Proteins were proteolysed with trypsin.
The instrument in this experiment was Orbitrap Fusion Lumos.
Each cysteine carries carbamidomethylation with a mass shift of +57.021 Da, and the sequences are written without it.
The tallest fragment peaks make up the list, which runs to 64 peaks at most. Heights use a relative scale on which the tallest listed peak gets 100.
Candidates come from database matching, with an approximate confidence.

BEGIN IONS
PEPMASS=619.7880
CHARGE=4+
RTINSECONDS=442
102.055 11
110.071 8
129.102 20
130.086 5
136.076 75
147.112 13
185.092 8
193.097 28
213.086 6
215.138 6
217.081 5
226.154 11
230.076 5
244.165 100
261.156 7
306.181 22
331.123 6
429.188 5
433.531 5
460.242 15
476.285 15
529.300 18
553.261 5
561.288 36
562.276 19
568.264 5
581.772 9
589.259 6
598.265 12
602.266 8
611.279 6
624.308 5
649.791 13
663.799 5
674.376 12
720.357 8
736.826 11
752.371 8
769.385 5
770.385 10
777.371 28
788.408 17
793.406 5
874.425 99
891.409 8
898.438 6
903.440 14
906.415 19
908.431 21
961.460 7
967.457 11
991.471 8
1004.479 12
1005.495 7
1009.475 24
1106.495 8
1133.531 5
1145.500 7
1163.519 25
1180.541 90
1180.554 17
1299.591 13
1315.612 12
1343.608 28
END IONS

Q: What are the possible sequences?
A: KPLHADMDTNGYETDNLTTDPK
How sure: 0.99

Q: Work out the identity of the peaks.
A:
ion	m/z
y1	147.11
y2	244.17
y4	460.24
y5	561.29
y6	674.38
y7	788.41
y8	903.44
y9	1004.48
y10	1133.53
b2	226.15
b7	793.41
b8	908.43
b9	1009.48
b11	1180.54
b12	1343.61
b13++	736.83
y1-H2O	129.10
y1-NH3	130.09
b8-NH3	891.41
b9-H2O	991.47
b10-NH3	1106.50
b10-H2O++	553.26
b11-NH3	1163.52
b11-H2O++	581.77
b12-NH3++	663.80
a12	1315.61
int DP-CO	185.09
int DP	213.09
int LT	215.14
int DT	217.08
int DN	230.08
int DTN	331.12
imm. E	102.06
imm. H	110.07
imm. Y	136.08

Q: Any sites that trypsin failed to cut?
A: None were missed.

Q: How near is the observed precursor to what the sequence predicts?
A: theoretical_mz=619.7879; error=+0.2 ppm.

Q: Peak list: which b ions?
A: b2, b7, b8, b9, b11, b12 and b13.

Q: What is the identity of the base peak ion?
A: m/z 244.165 is y2: the last 2 residues (PK), charge 1+.